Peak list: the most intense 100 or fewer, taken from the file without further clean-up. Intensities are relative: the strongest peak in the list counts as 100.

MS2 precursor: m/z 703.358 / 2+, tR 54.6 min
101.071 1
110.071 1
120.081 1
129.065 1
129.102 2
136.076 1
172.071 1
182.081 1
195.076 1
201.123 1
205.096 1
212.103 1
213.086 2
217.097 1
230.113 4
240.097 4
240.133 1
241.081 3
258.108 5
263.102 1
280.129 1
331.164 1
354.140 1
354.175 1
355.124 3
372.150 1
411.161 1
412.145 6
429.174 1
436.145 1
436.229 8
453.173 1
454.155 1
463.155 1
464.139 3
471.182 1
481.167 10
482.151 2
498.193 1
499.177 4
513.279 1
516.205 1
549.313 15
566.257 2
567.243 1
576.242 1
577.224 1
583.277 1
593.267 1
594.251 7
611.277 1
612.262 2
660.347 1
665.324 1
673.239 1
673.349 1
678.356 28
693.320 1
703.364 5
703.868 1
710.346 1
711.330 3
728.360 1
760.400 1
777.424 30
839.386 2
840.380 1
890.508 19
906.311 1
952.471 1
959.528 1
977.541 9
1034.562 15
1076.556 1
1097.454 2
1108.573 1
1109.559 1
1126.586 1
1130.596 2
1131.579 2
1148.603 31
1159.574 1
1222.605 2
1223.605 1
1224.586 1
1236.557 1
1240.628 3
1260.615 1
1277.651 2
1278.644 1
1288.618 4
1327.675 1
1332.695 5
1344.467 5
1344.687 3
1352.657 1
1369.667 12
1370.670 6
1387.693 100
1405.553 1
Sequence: QENGSLVEIRNF
Probability correct: 99%
Runners-up: none found
PTMs: none; Elemental formula: C60H96N18O21; Theoretical neutral mass: 1404.6997 Da; Explained intensity: 53%; Cleavages seen: 11 of 11; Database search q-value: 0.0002; Protein match: Large ribosomal subunit protein uL6 (RPL9, P32969)
Fragment annotation: 101.071 -> a1, 120.081 -> F immonium, 172.071 -> NG internal, 201.123 -> SL internal, 230.113 -> a2, 240.097 -> b2-H2O, 241.081 -> b2-NH3, 258.108 -> b2, 263.102 -> y2-NH3, 280.129 -> y2, 354.140 -> b3-H2O, 355.124 -> b3-NH3, 372.150 -> b3, 411.161 -> b4-H2O, 412.145 -> b4-NH3, 429.174 -> b4, 436.229 -> y3, 498.193 -> b5-H2O, 499.177 -> b5-NH3, 513.279 -> EIRN internal, 516.205 -> b5, 549.313 -> y4, 611.277 -> b6-H2O, 612.262 -> b6-NH3, 660.347 -> y5-H2O, 678.356 -> y5, 710.346 -> b7-H2O, 711.330 -> b7-NH3, 728.360 -> b7, 760.400 -> y6-NH3, 777.424 -> y6, 839.386 -> b8-H2O, 890.508 -> y7, 952.471 -> b9-H2O, 959.528 -> y8-H2O, 977.541 -> y8, 1034.562 -> y9, 1108.573 -> b10-H2O, 1109.559 -> b10-NH3, 1126.586 -> b10, 1130.596 -> y10-H2O, 1131.579 -> y10-NH3, 1148.603 -> y10, 1222.605 -> b11-H2O, 1223.605 -> b11-H2O 13C, 1240.628 -> b11, 1260.615 -> y11-NH3, 1277.651 -> y11, 1278.644 -> y11 13C

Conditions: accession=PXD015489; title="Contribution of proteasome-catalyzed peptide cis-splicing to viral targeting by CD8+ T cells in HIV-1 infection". Organism(s): Homo sapiens. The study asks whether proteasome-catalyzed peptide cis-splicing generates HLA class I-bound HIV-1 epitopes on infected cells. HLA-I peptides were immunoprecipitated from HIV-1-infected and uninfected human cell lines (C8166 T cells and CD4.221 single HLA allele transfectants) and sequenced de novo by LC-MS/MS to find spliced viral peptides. The peptides under study were measured in the absence of a protease digestion step. Source instrument: Orbitrap Fusion Lumos.